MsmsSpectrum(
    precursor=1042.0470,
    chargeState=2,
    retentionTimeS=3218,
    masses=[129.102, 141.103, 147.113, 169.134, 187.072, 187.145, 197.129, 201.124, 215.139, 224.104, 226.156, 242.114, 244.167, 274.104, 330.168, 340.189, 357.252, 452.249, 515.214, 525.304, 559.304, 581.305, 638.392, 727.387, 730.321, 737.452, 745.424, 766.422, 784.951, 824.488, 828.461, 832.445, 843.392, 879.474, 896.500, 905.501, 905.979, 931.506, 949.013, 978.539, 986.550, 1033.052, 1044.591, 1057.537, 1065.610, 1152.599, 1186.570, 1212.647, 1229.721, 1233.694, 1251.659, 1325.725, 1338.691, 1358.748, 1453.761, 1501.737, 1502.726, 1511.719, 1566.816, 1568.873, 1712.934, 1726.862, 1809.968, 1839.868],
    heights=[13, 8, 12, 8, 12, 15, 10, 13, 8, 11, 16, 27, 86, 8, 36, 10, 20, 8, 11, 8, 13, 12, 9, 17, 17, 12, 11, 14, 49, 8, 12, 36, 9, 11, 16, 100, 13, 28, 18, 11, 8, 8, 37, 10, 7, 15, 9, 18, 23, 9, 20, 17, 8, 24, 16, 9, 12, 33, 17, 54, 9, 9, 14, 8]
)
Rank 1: DASPGSPLEK(+57.02)LVSSVSDLPK
How sure: 90%
Lower-ranked matches: -
PTMs: carbamidomethylation on K10; Formula: C90H151N23O33; Monoisotopic mass: 2082.0845 Da; Share of listed intensity explained: 67%; Bonds covered: 15 of 19; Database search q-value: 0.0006; From protein: Hydroxymethylglutaryl-CoA synthase, mitochondrial (Hmgcs2, P54869); Taxon: Mus musculus; Neutral mass: 2082.079 Da
Assignments: 129.102 -> y1-H2O, 147.113 -> y1, 187.072 -> b2, 224.104 -> int. SPG-H2O, 226.156 -> y2-H2O, 242.114 -> int. SPG, 244.167 -> y2, 274.104 -> b3, 340.189 -> int. PLE, 357.252 -> y3, 452.249 -> int. PGSPL, 515.214 -> b6, 525.304 -> int. PLEK(+57.02), 559.304 -> y5, 638.392 -> int. PLEK(+57.02)L, 727.387 -> y7-H2O, 737.452 -> int. PLEK(+57.02)LV, 784.951 -> y14++, 828.461 -> y15++, 832.445 -> y8, 896.500 -> y17-H2O++, 905.501 -> y17++, 931.506 -> y9, 949.013 -> y18++, 1033.052 -> p-H2O++, 1044.591 -> y10, 1152.599 -> b11, 1229.721 -> y11, 1251.659 -> b12, 1338.691 -> b13, 1358.748 -> y12, 1568.873 -> y14, 1712.934 -> y16, 1726.862 -> b17, 1809.968 -> y17

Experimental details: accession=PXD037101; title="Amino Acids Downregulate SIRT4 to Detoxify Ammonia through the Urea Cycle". The sample is from Mus musculus. Enzyme used for proteolysis: trypsin. Precursors were fragmented using HCD; instrument: Orbitrap Fusion Lumos.